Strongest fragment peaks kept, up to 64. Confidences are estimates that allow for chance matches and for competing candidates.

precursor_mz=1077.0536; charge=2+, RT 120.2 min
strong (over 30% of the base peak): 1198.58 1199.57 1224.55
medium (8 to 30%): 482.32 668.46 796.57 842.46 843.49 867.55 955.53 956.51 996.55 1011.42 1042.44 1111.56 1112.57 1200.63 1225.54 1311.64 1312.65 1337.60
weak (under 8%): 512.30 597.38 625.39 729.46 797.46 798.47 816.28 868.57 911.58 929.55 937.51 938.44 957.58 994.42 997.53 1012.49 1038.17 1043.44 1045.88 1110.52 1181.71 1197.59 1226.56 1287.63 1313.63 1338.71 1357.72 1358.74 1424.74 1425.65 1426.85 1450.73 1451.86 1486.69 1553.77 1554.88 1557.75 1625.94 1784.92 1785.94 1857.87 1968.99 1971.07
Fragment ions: 482.32: y_4, 597.38: y_5 +D, 668.46: y_6 +A, 796.57: y_7 +Q, 867.55: y_8 +A, 996.55: y_9 +E, 1111.56: y_10 +D, 1198.58: y_11 +S, 1311.64: y_12 +I, 1424.74: y_13 +L, 1553.77: y_14 +E, 729.46: b_7, 842.46: b_8 +L, 955.53: b_9 +I, 1042.44: b_10 +S, 1357.72: b_13 +DEA, 1784.92: b_17, 1011.42: y_19-H2O++, 512.30: b_5-NH3, 937.51: b_9-H2O, 797.46: y_7 isotope, 868.57: y_8 isotope, 997.53: y_9 isotope, 1043.44: b_10 isotope, 1112.57: y_10 isotope, 1199.57: y_11 isotope, 1312.65: y_12 isotope, 1358.74: b_13 isotope, 1554.88: y_14 isotope, 1785.94: b_17 isotope
Candidates, best first: {"IAQSEAELISDEAQADLALR[+10.0083]": "99%"}
PTMs: a heavy SILAC label on R20 | Calculated mass: 2152.0887 Da | Precursor mass error: +1.8 ppm | Share of listed intensity explained: 65% | Backbone bonds with an ion: 12 of 19 | Measured neutral mass: 2152.093 Da | Order not shown by the fragments: I1-A6, A18-R20

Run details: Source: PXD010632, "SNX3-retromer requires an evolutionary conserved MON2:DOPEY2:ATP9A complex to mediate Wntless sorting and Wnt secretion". The sample was taken from Homo sapiens. The sample: strain: RPE-1; material: cell lysate; extract: GFP nanotrap immunoprecipitation; silac channels: GFP (light), GFP-SNX3 (medium), GFP-SNX12 (heavy). Digestion: trypsin. Acquisition details: instrument LTQ Orbitrap Velos, fragmentation CID. Fragment m/z values are accurate only to about 0.5.